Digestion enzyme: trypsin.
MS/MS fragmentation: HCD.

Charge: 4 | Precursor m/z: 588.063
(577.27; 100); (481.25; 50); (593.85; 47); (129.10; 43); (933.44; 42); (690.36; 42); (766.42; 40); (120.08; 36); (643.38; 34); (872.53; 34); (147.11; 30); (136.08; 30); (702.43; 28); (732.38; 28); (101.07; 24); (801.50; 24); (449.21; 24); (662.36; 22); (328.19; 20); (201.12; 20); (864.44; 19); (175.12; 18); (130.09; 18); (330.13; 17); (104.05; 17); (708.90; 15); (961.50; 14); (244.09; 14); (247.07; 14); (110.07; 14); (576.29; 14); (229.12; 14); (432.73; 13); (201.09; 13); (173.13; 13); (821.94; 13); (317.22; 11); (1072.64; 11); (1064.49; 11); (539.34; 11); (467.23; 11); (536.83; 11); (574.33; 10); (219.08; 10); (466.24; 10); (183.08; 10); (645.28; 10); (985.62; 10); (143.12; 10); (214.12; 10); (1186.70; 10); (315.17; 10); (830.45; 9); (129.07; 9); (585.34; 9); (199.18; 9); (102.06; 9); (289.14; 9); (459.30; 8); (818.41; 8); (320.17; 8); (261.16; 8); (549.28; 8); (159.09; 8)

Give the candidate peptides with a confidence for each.
- RYEQLQDMVNSLAVSRPSKK: 0.99

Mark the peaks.
imm(Q) 101.07
imm(E) 102.06
imm(M) 104.05
y1-H2O 129.10
y1-NH3 130.09
imm(Y) 136.08
y1 147.11
int SL-CO 173.13
int SL 201.12
int VN 214.12
int DM-CO 219.08
int QD 244.09
int DM 247.07
b4++ 289.14
int NSL 315.17
b2 320.17
b3 449.21
y4 459.30
b7++ 467.23
y10++ 536.83
a4 549.28
b4 577.27
y11-NH3++ 585.34
y11++ 593.85
y12++ 643.38
a5 662.36
b5 690.36
y6 702.43
y13++ 708.90
y14++ 766.42
y7 801.50
b6 818.41
y15-NH3++ 821.94
y15++ 830.45
y8 872.53
b7 933.44
y9 985.62
b8 1064.49
y10 1072.64

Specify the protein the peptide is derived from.
Glutamine-rich protein 2 (QRICH2, Q9H0J4), residues 1230 to 1249.

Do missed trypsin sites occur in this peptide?
Missed after R1 and K19; count 2.

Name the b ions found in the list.
b2, b3, b4, b5, b6, b7 and b8.

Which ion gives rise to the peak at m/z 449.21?
You are looking at b3 at m/z 449.21, which corresponds to the first 3 residues (RYE), charge 1+.